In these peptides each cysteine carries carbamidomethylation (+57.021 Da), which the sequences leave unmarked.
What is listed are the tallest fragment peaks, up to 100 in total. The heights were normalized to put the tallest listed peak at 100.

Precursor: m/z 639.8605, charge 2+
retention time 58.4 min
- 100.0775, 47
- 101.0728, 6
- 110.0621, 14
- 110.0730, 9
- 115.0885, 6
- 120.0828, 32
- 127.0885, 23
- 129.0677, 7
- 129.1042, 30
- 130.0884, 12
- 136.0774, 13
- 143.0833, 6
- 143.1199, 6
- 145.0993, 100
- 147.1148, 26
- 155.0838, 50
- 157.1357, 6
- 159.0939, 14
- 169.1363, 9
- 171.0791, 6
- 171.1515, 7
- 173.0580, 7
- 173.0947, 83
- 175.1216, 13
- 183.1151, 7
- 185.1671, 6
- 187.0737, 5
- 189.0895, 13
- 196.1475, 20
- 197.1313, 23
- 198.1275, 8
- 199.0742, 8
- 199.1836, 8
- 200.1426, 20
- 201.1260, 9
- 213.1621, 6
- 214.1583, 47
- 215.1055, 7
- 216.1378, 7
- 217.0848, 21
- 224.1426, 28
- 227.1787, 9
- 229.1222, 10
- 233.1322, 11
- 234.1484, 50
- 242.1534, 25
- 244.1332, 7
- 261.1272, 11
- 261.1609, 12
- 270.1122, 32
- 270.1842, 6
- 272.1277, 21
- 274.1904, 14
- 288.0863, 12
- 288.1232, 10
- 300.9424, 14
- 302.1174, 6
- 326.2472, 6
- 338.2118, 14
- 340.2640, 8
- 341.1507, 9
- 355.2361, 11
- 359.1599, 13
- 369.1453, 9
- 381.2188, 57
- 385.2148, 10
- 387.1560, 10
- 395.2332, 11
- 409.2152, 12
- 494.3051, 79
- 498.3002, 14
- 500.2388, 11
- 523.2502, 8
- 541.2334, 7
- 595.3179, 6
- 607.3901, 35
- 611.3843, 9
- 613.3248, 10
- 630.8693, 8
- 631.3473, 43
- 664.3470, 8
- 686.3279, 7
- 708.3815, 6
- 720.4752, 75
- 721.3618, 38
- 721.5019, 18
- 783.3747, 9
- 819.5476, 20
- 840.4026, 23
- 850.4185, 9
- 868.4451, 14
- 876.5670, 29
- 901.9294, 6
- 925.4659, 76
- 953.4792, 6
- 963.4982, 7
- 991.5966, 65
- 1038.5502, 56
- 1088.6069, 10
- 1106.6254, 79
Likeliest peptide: ATDN[Deamidated]GVLILFSK
Probability correct: 99%
Calculated monoisotopic mass: 1277.6867 Da; Intensity explained: 54%; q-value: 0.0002; Protein's organism: Brochothrix thermosphacta; Measured neutral mass: 1277.706 Da
Annotation:
m/z 120.0828: imm. F
m/z 129.1042: y1-H2O
m/z 130.0884: y1-NH3
m/z 145.0993: a2
m/z 147.1148: y1
m/z 155.0838: b2-H2O
m/z 173.0580: internal-N[Deamidated]G
m/z 173.0947: b2
m/z 185.1671: internal-VL-CO
m/z 189.0895: internal-TD-CO
m/z 199.0742: internal-TD-H2O
m/z 199.1836: internal-LI-CO
m/z 213.1621: internal-VL
m/z 216.1378: y2-H2O
m/z 217.0848: internal-TD
m/z 227.1787: internal-LI
m/z 234.1484: y2
m/z 270.1122: b3-H2O
m/z 270.1842: internal-GVL
m/z 272.1277: internal-N[Deamidated]GV
m/z 288.0863: internal-DN[Deamidated]G
m/z 288.1232: b3
m/z 326.2472: internal-VLI
m/z 340.2640: internal-LIL
m/z 381.2188: y3
m/z 385.2148: internal-N[Deamidated]GVL
m/z 387.1560: internal-DN[Deamidated]GV
m/z 494.3051: y4
m/z 541.2334: b6-H2O
m/z 607.3901: y5
m/z 631.3473: prec-NH3 2+
m/z 720.4752: y6
m/z 819.5476: y7
m/z 876.5670: y8
m/z 991.5966: y9
m/z 1088.6069: y10-H2O
m/z 1106.6254: y10

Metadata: Sample conditions: material: bacterial cells; medium: meat simulation medium; time: exponential growth phase. Cleavage enzyme: trypsin. Tandem mass spectra were obtained on Q Exactive HF-X by means of HCD fragmentation.